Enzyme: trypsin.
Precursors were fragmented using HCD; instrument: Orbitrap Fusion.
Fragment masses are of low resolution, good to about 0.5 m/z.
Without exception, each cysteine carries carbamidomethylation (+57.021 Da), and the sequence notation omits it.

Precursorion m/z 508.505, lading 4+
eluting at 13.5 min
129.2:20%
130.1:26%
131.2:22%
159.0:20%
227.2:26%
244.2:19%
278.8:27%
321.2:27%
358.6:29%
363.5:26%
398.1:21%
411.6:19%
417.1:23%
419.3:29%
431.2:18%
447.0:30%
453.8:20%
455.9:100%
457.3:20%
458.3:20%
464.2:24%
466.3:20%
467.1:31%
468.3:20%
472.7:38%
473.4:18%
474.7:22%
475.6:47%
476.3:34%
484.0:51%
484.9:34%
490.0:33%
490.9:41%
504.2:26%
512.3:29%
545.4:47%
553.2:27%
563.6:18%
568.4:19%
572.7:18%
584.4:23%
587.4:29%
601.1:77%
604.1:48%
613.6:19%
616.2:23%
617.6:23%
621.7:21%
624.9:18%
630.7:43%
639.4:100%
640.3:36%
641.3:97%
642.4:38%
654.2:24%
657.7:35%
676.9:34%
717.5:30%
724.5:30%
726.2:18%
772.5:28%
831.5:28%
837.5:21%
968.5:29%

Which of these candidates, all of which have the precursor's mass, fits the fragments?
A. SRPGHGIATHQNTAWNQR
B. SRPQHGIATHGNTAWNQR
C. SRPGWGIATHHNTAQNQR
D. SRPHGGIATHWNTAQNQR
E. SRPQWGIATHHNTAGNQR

C fits best.

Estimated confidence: confident, 99%
Fragment assignments:
159.0: immonium W
227.2: b(2)-NH3
244.2: b(2)
321.2: b(6) 2+
398.1: b(4)
472.7: b(13) 3+
504.2: precursor-H2O 4+
545.4: y(4)
584.4: b(5)
601.1: b(11) 2+
604.1: y(10) 2+
616.2: y(5)
639.4: y(11) 2+
641.3: b(6)
642.4: b(6) iso1
657.7: b(12) 2+
717.5: y(6)
724.5: y(13) 2+
831.5: y(7)
968.5: y(8)